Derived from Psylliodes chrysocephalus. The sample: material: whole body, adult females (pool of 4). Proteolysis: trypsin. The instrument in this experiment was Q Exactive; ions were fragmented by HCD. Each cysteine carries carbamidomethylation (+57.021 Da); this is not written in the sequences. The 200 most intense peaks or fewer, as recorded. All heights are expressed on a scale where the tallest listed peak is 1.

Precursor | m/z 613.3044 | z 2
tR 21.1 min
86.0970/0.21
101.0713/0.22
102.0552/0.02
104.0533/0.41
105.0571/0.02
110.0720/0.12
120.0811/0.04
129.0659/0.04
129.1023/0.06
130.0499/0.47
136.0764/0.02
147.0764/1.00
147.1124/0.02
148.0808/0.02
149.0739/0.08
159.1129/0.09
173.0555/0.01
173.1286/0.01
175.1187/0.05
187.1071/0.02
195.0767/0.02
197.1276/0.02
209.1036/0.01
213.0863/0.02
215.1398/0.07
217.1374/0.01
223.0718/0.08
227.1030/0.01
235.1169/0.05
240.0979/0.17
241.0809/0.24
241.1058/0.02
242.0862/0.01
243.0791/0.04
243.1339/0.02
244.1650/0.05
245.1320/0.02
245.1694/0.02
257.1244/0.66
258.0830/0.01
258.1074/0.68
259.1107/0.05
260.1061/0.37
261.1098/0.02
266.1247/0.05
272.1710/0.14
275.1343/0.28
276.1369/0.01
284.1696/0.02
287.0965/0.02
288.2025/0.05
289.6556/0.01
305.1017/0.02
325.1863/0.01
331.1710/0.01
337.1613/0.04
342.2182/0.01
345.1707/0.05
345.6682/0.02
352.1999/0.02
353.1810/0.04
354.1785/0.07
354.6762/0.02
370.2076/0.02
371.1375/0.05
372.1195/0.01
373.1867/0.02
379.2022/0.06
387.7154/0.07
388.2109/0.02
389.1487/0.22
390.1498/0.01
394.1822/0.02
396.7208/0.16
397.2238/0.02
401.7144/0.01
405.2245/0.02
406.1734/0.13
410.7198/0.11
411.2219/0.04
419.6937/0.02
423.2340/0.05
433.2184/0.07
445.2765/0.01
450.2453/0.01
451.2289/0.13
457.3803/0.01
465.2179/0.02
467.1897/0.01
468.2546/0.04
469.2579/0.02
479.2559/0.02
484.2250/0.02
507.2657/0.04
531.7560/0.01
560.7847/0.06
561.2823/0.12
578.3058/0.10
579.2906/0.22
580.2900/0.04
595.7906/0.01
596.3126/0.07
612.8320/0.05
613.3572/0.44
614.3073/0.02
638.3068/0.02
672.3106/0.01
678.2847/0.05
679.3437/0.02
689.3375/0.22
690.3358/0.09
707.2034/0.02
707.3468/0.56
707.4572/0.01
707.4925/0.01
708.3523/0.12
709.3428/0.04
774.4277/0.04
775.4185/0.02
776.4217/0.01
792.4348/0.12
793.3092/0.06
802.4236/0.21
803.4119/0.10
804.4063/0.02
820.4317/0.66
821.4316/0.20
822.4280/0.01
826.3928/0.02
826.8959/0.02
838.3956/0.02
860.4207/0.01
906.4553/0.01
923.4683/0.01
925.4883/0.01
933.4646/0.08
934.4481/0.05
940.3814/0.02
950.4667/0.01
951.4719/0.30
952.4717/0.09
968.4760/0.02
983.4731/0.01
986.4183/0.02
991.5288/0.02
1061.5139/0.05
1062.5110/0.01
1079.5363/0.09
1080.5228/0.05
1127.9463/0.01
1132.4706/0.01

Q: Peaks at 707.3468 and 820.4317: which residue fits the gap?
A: Spacing 113.0849 -> leucine or isoleucine (L/I), residue mass 113.0841.

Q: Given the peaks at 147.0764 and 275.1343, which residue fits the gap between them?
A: The interval measures 128.0579 and matches glutamine (Q), residue mass 128.0586.

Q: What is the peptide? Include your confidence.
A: {"ELAHQQIMQQ": "99%"}

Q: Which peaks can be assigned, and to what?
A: 86.0970 is immonium L/I, 101.0713 is immonium Q, 102.0552 is a1, 104.0533 is immonium M, 105.0571 is immonium M+i, 110.0720 is immonium H, 129.0659 is y1-18, 130.0499 is y1-17, 147.0764 is y1, 148.0808 is y1+i, 209.1036 is int AH, 215.1398 is a2, 217.1374 is int IM-28, 243.1339 is b2, 245.1320 is int IM, 257.1244 is y2-18, 258.1074 is y2-17, 259.1107 is y2-17+i, 260.1061 is int MQ, 261.1098 is int MQ+i, 266.1247 is int HQ, 275.1343 is y2, 276.1369 is y2+i, 337.1613 is int AHQ, 345.1707 is b6-18^2, 345.6682 is b6-17^2, 354.1785 is b6^2, 370.2076 is int QQI, 389.1487 is y3-17, 390.1498 is y3-17+i, 394.1822 is int HQQ, 401.7144 is b7-18^2, 406.1734 is y3, 410.7198 is b7^2, 411.2219 is b7^2+i, 423.2340 is a4, 433.2184 is b4-18, 450.2453 is int LAHQ, 451.2289 is b4, 465.2179 is int AHQQ, 507.2657 is int HQQI, 531.7560 is b9-17^2, 561.2823 is b5-18, 579.2906 is b5, 580.2900 is b5+i, 689.3375 is b6-18, 690.3358 is b6-18+i, 707.3468 is b6, 708.3523 is b6+i, 792.4348 is a7, 802.4236 is b7-18, 803.4119 is b7-17, 820.4317 is b7, 821.4316 is b7+i, 822.4280 is b7+2i, 933.4646 is b8-18, 934.4481 is b8-17, 951.4719 is b8, 952.4717 is b8+i, 983.4731 is y8, 1061.5139 is b9-18, 1062.5110 is b9-18+i, 1079.5363 is b9

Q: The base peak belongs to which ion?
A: The peak at m/z 147.0764 is y1: the last residue (Q), charge 1+.

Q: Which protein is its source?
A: Uncharacterized protein (PSYICH_LOCUS1702, A0A9P0CBI3), residues 263 to 272; number of other genes with the same peptide: 1.